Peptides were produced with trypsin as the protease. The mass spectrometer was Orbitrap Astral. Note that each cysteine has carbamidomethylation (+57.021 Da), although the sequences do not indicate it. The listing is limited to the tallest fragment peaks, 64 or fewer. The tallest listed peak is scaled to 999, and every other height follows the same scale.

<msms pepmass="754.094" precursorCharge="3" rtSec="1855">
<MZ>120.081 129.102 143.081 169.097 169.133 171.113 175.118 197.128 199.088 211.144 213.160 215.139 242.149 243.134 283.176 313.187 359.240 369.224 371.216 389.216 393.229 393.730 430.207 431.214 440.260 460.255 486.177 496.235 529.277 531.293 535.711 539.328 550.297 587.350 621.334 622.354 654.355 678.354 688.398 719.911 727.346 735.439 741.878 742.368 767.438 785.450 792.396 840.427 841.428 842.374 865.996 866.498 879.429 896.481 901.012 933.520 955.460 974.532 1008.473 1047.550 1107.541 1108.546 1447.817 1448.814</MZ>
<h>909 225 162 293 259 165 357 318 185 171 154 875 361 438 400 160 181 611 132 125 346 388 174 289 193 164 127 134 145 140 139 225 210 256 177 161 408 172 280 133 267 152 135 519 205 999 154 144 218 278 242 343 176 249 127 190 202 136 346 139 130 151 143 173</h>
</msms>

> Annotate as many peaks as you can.
120.08 [imm F] | 143.08 [b2] | 175.12 [y1] | 242.15 [b3] | 283.18 [internal PGK] | 313.19 [b4] | 369.22 [y3] | 389.22 [internal AVAF] | 440.26 [y4] | 460.26 [b5] | 531.29 [b6] | 539.33 [y5] | 622.35 [internal PGKPLE] | 654.36 [y6] | 767.44 [y7] | 896.48 [y8] | 901.01 [y17^2] | 1447.82 [y13] | 1448.81 [y13 isotope]

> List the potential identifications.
{"AAVAFAPGKPLEIVEIDVAPPR": "99%"}

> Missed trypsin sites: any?
Zero.

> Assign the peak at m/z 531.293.
For m/z 531.293, the assignment is b6: the first 6 residues (AAVAFA), charge 1+.

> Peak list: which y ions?
y1, y3, y4, y5, y6, y7, y8, y13 and y17.

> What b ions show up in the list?
b2, b3, b4, b5 and b6.